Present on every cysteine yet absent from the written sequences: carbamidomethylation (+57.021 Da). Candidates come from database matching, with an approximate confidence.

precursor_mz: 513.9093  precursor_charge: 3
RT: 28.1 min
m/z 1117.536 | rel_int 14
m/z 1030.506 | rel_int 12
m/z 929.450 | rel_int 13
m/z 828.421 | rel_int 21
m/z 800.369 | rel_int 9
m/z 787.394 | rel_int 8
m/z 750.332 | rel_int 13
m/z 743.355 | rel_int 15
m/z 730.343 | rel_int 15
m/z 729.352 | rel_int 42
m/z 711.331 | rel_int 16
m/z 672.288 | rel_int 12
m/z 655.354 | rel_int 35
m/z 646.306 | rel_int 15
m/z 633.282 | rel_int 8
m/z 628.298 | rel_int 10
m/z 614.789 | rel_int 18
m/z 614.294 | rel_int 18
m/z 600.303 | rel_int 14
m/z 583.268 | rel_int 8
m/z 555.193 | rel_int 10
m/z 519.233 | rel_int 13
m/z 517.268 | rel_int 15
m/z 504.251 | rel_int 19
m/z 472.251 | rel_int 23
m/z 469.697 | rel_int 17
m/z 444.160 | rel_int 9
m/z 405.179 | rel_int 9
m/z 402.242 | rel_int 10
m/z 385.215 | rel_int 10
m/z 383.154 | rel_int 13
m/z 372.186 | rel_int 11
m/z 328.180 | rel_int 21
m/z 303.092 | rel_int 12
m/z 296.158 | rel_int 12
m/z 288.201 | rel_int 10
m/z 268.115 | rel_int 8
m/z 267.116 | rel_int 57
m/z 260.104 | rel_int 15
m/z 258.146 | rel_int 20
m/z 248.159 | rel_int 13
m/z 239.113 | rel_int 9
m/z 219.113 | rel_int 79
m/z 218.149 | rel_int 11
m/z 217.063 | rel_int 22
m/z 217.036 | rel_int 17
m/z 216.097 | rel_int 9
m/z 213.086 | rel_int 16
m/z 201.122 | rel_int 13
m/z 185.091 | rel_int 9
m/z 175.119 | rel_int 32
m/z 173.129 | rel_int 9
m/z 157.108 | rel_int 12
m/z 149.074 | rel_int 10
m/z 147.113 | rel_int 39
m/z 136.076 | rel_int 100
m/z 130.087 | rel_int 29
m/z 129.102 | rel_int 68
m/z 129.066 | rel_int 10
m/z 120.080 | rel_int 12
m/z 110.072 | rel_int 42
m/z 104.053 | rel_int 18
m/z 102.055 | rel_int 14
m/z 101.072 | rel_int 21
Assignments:
101.07,imm Q
102.06,imm E
104.05,imm M
110.07,imm H
129.10,y1-H2O
130.09,y1-NH3
136.08,imm Y
147.11,y1
248.16,y2
267.12,a2
385.22,y3
472.25,y4
583.27,y5-NH3
600.30,y5
614.29,y11-H2O^2
614.79,y11-NH3^2
711.33,y6-H2O
729.35,y6
828.42,y7
929.45,y8
1030.51,y9
1117.54,y10
Candidate: YMQSTTVEQSHTK [firm, 99%]
Mods: none
From protein: Semaphorin-4D (SEMA4D, Q92854)
Position in protein: 342-354
Species: Homo sapiens
Order not shown by the fragments: Y1-Q3

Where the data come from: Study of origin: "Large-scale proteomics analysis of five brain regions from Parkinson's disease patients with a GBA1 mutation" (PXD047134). Material from Homo sapiens was analysed. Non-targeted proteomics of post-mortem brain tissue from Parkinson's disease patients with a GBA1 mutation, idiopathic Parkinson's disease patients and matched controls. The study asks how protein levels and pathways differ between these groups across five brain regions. Sample conditions: material: brain tissue; clinical group: idiopathic Parkinson's disease. The enzyme used for digestion was trypsin. MS instrument: Q Exactive HF | fragmentation: HCD.